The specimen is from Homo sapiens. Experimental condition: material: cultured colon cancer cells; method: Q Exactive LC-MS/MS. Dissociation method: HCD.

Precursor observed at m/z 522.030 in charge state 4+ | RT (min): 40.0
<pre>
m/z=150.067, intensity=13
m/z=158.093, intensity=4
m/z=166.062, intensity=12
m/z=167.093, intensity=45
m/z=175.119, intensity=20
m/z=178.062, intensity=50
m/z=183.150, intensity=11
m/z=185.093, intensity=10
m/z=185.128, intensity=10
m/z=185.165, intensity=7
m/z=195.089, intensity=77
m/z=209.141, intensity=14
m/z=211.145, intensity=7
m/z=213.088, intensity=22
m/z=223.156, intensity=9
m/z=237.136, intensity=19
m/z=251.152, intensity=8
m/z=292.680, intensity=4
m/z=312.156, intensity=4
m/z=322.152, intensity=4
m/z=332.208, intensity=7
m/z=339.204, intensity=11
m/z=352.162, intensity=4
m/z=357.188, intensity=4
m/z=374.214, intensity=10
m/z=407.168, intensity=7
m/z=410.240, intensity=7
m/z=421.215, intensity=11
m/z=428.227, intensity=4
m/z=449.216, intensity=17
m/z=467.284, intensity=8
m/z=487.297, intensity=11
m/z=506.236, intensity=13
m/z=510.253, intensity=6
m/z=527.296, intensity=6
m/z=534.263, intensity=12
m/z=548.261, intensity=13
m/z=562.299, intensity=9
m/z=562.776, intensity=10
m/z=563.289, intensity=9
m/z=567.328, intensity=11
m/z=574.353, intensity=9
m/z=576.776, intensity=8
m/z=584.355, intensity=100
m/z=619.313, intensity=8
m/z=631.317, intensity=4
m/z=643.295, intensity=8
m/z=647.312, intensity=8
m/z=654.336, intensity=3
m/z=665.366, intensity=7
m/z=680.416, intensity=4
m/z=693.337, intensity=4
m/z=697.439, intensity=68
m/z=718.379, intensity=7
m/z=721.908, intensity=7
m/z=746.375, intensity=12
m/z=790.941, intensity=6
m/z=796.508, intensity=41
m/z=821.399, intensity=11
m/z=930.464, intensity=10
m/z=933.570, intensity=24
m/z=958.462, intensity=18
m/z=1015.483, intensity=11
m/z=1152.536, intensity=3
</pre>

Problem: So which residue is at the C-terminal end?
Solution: Arginine, symbol R.

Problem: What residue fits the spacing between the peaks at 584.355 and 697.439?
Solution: Gap: 113.084 | Match: leucine or isoleucine (L/I) | Residue mass: 113.084

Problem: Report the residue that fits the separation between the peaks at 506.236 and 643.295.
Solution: For a gap of 137.059, the match is histidine (H), with residue mass 137.059.

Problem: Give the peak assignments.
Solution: 175.12: y1, 374.21: y3, 487.30: y4, 584.36: y5, 292.68: y5^2+, 697.44: y6, 796.51: y7, 933.57: y8, 467.28: y8^2+, 665.37: y11^2+, 721.91: y12^2+, 527.30: y13^3+, 195.09: b2, 407.17: b4, 506.24: b5, 643.30: b6, 322.15: b6^2+, 1015.48: b9, 1152.54: b10, 576.78: b10^2+, 158.09: y1-NH3, 357.19: y3-NH3, 567.33: y5-NH3, 680.42: y6-NH3, 167.09: a2, 183.15: internal LP-CO, 185.09: internal PD-CO, 209.14: internal VH-CO, 211.15: internal LP, 213.09: internal PD, 223.16: internal HI-CO, 237.14: internal VH, 251.15: internal HI, 312.16: internal PDV, 339.20: internal PIQ, 352.16: internal DVH, 410.24: internal PIQA, 449.22: internal HPDV, 510.25: internal HIMQ, 562.30: internal PDVHI, 693.34: internal PDVHIM

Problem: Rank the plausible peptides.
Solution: GHPDVHIMQHHVLPIQAR
Confidence: near certain, 99%